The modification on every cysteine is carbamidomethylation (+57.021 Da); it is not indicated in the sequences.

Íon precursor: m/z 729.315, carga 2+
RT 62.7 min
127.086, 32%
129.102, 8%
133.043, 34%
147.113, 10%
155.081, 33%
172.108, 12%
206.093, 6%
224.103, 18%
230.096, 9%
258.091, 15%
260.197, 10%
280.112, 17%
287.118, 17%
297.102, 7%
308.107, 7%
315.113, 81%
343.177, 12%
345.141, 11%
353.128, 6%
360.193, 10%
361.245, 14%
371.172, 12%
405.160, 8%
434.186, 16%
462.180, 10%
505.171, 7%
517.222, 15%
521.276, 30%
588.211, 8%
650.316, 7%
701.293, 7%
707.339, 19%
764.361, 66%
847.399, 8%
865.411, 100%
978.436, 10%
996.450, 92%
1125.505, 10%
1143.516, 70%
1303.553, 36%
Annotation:
147.11  y1
260.20  y2
361.25  y3
521.28  y4
650.32  y5
707.34  y6
764.36  y7
865.41  y8
996.45  y9
1143.52  y10
1303.55  y11
155.08  b2
315.11  b3
462.18  b4
129.10  y1-H2O
847.40  y8-H2O
978.44  y9-H2O
1125.51  y10-H2O
297.10  b3-H2O
127.09  a2
287.12  a3
434.19  a4
230.10  int. PC-CO
258.09  int. PC
280.11  int. CF-CO
308.11  int. CF
345.14  int. TGGE
405.16  int. PCF
133.04  imm. C(cam)
Rank 1: GPCFMTGGECTLK
Reliability: secure, 99%
Runners-up: nothing close
Modified residues: only the fixed ones | Elemental formula: C60H96N16O20S3 | Calculated mass: 1456.6149 Da | Explained intensity: 88% | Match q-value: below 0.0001 | Precursor neutral mass: 1456.615 Da | Order not fixed by the main ion series: G1-P2

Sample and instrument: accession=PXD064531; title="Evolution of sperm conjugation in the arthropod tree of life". Recorded for this sample: organism: Cuerna striata; material: spermatostyles (pooled from several males); extract: SDS-PAGE gel slice, in-gel tryptic digest; fraction: gel slice 2. The protease used was trypsin. The instrument was Orbitrap Fusion Lumos.